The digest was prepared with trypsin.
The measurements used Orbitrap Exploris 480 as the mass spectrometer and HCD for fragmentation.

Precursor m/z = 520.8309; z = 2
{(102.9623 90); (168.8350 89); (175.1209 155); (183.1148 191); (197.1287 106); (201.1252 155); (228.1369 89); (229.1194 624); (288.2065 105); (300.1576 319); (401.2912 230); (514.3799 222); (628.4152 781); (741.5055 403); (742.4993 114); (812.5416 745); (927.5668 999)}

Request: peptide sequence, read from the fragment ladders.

The neutral mass is 1039.647 Da for the 2+ precursor at m/z 520.8309.

Starting from water plus a proton (19.018), the y series reads from the C-terminus:
y1 175.1209: +156.1031 = R
y2 288.2065: +113.0856 = L/I
y3 401.2912: +113.0847 = L/I
y4 514.3799: +113.0887 = L/I
y5 628.4152: +114.0353 = N
y6 741.5055: +113.0903 = L/I
y7 812.5416: +71.0361 = A
y8 927.5668: +115.0252 = D
Subtracting the last y ion from MH+: 113.09 = L/I

In the b series, reading runs from the N-terminus and begins at a proton (1.007):
b2 229.1194: +228.1121 = a gap that could be D + L/I, or E + V, or M + P
b3 300.1576: +71.0382 = A

Peptide: IDALNIIIR | calculated mass: 1039.639 Da. The masses do not tell L from I, so that choice is not read from the ladders.

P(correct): 99%
Annotated peaks: 175.1209 is y1, 201.1252 is a2, 228.1369 is internal-LN, 229.1194 is b2, 288.2065 is y2, 300.1576 is b3, 401.2912 is y3, 514.3799 is y4, 628.4152 is y5, 741.5055 is y6, 812.5416 is y7, 927.5668 is y8